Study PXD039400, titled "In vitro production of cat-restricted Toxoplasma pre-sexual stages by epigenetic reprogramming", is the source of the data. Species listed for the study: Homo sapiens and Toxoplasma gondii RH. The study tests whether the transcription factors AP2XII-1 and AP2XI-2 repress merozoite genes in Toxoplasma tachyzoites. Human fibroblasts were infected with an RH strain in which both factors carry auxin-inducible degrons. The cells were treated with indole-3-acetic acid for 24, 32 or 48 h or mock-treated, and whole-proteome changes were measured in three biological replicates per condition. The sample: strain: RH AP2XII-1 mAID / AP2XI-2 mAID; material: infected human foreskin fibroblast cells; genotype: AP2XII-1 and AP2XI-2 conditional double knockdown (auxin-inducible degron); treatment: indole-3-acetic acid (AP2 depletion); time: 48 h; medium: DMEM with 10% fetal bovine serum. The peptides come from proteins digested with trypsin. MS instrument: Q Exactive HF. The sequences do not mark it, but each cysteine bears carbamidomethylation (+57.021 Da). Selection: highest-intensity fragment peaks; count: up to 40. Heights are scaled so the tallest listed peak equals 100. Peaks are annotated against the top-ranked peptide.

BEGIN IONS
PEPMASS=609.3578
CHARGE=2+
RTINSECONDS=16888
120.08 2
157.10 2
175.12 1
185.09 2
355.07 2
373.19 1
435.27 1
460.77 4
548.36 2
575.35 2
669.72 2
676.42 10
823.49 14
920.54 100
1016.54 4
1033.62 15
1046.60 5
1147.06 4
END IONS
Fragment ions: 120.08 (F immonium) | 157.10 (a2) | 175.12 (y1) | 185.09 (b2) | 373.19 (internal-PFQ) | 435.27 (y3) | 460.77 (y7 2+) | 548.36 (y4) | 676.42 (y5) | 823.49 (y6) | 920.54 (y7) | 1033.62 (y8)
Rank 1: SPLPFQLFLR
Match probability: 99%
Elemental formula: C60H92N14O13; Mass error: +3.5 ppm; Bonds covered: 7 of 9; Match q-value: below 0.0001; Protein: LEM3/CDC50 family protein (BN1205_004620, A0A125YT31); Protein positions: 583-592; Protein's organism: Toxoplasma gondii; Measured neutral mass: 1216.701 Da; Order not fixed by the main ion series: S1-P2, F8-L9